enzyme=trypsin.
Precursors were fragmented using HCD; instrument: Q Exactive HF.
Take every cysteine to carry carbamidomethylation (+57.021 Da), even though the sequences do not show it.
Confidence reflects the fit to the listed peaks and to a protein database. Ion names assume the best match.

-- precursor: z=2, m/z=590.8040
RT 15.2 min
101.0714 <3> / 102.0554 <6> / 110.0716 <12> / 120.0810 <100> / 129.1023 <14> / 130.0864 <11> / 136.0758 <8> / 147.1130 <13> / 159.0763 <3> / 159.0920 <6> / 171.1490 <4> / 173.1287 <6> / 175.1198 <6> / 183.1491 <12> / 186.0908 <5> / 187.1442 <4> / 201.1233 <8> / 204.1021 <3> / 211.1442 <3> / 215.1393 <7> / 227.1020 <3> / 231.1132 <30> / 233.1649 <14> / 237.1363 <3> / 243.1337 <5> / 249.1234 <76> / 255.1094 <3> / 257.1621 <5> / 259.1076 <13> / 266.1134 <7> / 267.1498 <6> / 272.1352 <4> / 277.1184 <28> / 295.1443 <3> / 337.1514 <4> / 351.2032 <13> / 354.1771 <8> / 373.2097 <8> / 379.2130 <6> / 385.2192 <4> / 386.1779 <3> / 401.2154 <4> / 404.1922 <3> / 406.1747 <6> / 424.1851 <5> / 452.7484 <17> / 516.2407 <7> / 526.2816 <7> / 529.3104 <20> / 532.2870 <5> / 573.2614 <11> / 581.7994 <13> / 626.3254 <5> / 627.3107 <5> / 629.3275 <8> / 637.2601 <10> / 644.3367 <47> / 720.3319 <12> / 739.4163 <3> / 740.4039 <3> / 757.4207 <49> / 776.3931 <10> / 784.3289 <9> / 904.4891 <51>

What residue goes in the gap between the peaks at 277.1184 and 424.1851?
Subtraction gives 147.0667, which matches the residue mass of phenylalanine (F) (147.0684).

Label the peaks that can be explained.
- y1 +K, 147.1130
- y3 +PE, 373.2097
- y4 +R, 529.3104
- y5 +D, 644.3367
- y6 +I, 757.4207
- y6^2, 379.2130
- y7 +F, 904.4891
- y7^2, 452.7484
- y8^2 +F, 526.2816
- b2 +EF, 277.1184
- b3 +F, 424.1851
- y1-18, 129.1023
- y1-17, 130.0864
- y5-18, 626.3254
- y5-17, 627.3107
- y6-18, 739.4163
- b2-18, 259.1076
- b3-18, 406.1747
- a1, 102.0554
- a2, 249.1234
- precursor-18^2, 581.7994
- internal-PE, 227.1020
- internal-FF-28, 267.1498
- internal-DR, 272.1352
- internal-FF, 295.1443
- internal-IDR, 385.2192
- internal-FIDR, 532.2870
- imm. F, 120.0810

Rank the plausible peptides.
EFFIDRPEK
How sure: 99%

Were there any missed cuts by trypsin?
Missed sites: 0.

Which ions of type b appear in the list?
b2 and b3.

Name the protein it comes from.
Tyrosine--tRNA ligase, cytoplasmic (TYS1, P36421), residues 287 to 295.

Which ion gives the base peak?
m/z 120.0810 is imm. F: the immonium ion of phenylalanine.